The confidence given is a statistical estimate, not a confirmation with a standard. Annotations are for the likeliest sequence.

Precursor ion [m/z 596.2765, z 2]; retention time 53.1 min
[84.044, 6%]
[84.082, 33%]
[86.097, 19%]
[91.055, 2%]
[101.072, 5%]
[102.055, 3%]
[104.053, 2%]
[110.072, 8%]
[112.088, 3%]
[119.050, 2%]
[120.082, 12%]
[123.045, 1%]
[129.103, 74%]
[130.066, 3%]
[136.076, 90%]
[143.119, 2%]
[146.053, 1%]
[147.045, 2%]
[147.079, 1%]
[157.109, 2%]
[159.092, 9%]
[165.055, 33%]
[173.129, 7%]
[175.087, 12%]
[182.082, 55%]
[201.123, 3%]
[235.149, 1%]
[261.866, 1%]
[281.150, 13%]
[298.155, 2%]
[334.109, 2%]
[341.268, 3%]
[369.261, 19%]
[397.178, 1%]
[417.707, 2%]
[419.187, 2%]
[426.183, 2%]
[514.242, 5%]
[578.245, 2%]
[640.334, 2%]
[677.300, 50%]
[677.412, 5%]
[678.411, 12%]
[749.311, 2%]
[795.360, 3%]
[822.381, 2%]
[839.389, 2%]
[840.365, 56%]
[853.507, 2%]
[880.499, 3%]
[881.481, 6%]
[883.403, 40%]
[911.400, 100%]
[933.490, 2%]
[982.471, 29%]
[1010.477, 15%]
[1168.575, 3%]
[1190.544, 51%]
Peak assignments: 84.04: imm(Q-NH3) | 101.07: imm(Q) | 112.09: imm(R-NH3) | 136.08: imm(Y) | 182.08: y1 | 281.15: y2 | 677.30: b5 | 840.37: b6 | 883.40: a7 | 911.40: b7 | 982.47: a8 | 1010.48: b8
ID: RQNYDYAVY
Confidence: 0.98
PTMs: none
Precursor mass error: +2.4 ppm
Intensity explained: 56%
Bonds covered: 4 of 8
Residues whose order the peaks leave open: R1-D5

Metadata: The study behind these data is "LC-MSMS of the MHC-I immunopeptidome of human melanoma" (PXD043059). The material is from Homo sapiens. The study maps the MHC class I immunopeptidome of human melanoma to identify tumor antigens for immunotherapy. HLA class I-bound peptides were immunopurified and sequenced by LC-MS/MS, and the peptides were identified against sample-specific databases built from RNA-sequencing. The deposited runs come from several melanoma samples (cell lines or tumor tissues), each injected once or twice, with no treatment groups. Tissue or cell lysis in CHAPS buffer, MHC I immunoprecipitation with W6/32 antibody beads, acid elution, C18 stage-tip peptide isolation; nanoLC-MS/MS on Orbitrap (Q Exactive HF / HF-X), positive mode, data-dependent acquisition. Sample conditions: extract: MHC class I immunoprecipitated peptides. The samples were not digested with a protease.